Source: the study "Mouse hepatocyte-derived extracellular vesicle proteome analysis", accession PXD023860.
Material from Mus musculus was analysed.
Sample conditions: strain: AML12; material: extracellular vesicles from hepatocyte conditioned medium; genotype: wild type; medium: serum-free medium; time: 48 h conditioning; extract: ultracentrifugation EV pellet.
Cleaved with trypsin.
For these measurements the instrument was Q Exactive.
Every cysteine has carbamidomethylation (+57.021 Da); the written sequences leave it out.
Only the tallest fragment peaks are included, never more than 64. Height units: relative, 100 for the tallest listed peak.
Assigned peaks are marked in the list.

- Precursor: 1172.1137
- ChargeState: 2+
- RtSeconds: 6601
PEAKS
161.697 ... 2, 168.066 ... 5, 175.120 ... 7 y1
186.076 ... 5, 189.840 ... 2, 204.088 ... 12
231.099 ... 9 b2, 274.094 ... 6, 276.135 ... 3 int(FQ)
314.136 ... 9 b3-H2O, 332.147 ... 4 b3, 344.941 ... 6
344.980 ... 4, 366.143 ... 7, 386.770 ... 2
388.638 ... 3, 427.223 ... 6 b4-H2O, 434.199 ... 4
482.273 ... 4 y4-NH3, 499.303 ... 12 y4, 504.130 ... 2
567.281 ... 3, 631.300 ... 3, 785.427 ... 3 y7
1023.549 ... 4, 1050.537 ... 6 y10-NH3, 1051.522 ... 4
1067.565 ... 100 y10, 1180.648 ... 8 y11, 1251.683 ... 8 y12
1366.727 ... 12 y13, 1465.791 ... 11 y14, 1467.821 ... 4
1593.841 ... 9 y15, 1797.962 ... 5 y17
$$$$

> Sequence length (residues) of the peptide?
It contains 22 residues.

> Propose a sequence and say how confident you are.
TETITGFQVDAIPANGQTPVQR (0.99)

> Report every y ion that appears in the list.
y1, y4, y7, y10, y11, y12, y13, y14, y15 and y17.

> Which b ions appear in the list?
b2 and b3.